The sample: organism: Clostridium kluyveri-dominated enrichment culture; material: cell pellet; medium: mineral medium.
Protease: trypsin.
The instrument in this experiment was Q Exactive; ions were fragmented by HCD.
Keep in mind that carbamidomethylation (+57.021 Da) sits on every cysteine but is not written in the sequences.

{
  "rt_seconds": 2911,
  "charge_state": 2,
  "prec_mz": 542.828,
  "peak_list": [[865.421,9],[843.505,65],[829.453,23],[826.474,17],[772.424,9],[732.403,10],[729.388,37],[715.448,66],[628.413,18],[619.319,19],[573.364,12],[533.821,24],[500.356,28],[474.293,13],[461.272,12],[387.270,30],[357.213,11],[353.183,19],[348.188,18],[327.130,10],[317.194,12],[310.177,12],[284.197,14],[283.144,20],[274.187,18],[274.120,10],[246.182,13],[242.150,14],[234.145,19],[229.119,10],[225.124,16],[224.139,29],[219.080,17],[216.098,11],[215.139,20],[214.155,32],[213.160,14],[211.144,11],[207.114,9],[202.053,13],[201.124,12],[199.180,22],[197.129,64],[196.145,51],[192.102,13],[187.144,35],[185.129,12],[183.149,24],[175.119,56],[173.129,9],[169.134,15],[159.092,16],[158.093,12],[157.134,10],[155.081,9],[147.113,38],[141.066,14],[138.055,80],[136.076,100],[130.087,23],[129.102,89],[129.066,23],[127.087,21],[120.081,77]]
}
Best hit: QLQSQLLVR
Estimated confidence: almost certain, 99%
PTMs: none | Elemental formula: C47H85N15O14 | Theoretical neutral mass: 1083.6400 Da | Backbone bonds with an ion: 7 of 8 | Measured neutral mass: 1083.641 Da | Residues the ladder does not order: Q1-L2
Peaks accounted for:
- y1-NH3+, 158.09
- y1+, 175.12
- a2+, 214.16
- b2-H2O+, 224.14
- b2-NH3+, 225.12
- b2+, 242.15
- y2+, 274.19
- b3-NH3+, 353.18
- y3+, 387.27
- y4+, 500.36
- prec-H2O++, 533.82
- y5+, 628.41
- y6+, 715.45
- y7-NH3+, 826.47
- y7+, 843.51